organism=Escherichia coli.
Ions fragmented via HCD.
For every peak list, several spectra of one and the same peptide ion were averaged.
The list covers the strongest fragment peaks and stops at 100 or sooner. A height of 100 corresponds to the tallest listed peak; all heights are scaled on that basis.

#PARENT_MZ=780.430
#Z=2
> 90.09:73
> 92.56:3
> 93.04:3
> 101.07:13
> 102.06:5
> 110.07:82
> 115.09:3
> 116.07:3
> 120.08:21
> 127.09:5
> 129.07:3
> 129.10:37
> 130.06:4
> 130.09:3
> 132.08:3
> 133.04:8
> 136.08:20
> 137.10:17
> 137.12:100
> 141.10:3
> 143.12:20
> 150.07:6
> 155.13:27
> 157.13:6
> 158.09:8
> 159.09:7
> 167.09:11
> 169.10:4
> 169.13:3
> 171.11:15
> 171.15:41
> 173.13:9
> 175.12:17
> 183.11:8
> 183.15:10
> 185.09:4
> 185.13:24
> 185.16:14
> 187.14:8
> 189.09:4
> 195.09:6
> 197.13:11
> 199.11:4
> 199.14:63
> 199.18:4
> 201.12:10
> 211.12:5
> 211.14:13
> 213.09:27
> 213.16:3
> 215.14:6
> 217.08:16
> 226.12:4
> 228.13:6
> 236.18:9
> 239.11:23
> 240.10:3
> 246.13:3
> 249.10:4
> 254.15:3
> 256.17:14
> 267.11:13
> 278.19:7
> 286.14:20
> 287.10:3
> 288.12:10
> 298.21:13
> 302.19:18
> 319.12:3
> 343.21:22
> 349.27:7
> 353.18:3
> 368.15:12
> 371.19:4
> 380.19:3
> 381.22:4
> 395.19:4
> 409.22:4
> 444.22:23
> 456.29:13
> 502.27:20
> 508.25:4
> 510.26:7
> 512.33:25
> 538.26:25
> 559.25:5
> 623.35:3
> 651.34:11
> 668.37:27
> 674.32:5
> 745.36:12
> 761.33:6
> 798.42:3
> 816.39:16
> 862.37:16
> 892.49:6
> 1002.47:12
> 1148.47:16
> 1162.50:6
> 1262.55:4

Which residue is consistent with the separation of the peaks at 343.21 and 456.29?
Measured gap 113.08 versus residue mass 113.08: a match to leucine or isoleucine (L/I).

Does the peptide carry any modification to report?
Yes; a heavy SILAC label on K14.

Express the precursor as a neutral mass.
Take the m/z, subtract 1.00728, multiply what remains by 2, and you get 1558.845 Da.

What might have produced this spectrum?
GITHEIQIPDISTK[+8.0142]
ID confidence: high, 99%
Runners-up: none found

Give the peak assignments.
101.07 imm Q
102.06 imm E
110.07 imm H
137.12 y1-H2O
143.12 a2
155.13 y1
171.11 b2
254.15 b3-H2O
256.17 y2
343.21 y3
353.18 internal EIQ-H2O
368.15 internal THE
371.19 internal EIQ
380.19 internal HEI
381.22 a4
409.22 b4
456.29 y4
508.25 internal HEIQ
510.26 a5
538.26 b5
623.35 a6
651.34 b6
668.37 y6
892.49 b8

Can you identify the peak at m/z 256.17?
m/z 256.17 is assigned as y2, that is, the last 2 residues (TK), charge 1+.

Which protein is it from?
Cytochrome c-552 (nrfA, P0ABK9), residues 424 to 437.

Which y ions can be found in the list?
y1, y2, y3, y4 and y6.